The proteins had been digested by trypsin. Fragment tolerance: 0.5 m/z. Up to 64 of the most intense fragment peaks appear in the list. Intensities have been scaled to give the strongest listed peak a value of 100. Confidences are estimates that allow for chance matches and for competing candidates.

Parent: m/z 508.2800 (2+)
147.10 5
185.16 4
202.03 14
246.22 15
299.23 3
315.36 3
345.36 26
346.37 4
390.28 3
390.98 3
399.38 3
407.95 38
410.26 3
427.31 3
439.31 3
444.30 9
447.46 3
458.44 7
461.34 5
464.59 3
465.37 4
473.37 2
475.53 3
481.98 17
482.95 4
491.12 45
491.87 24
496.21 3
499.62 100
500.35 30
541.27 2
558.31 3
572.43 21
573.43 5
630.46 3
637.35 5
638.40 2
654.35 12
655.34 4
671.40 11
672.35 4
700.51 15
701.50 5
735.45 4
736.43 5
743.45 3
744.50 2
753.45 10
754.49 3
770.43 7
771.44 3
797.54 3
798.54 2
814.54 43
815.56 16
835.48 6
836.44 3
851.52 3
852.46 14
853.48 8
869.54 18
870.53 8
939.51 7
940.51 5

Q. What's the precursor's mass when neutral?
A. The neutral mass is 1014.545 Da, from (m/z − 1.00728) × 2.

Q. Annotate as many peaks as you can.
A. 499.62 -> precursor-H2O^2, 814.54 -> y7, 407.95 -> y7^2, 345.36 -> y3, 572.43 -> y5, 869.54 -> b8, 815.56 -> y7+i, 700.51 -> y6, 246.22 -> y2, 202.03 -> b2, 852.46 -> b8-NH3, 654.35 -> b6-NH3, 671.40 -> b6, 753.45 -> b7-NH3, 444.30 -> b4, 870.53 -> b8+i, 853.48 -> b8-NH3+i, 770.43 -> b7, 458.44 -> y4, 701.50 -> y6+i, 147.10 -> y1, 573.43 -> y5+i, 655.34 -> b6-NH3+i, 672.35 -> b6+i, 185.16 -> b2-NH3, 797.54 -> y7-NH3, 754.49 -> b7-NH3+i, 299.23 -> b3-NH3, 771.44 -> b7+i, 558.31 -> b5, 427.31 -> b4-NH3, 851.52 -> b8-H2O, 541.27 -> b5-NH3

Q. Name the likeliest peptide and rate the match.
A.
1. SNNQNIVVK [firm, 99%]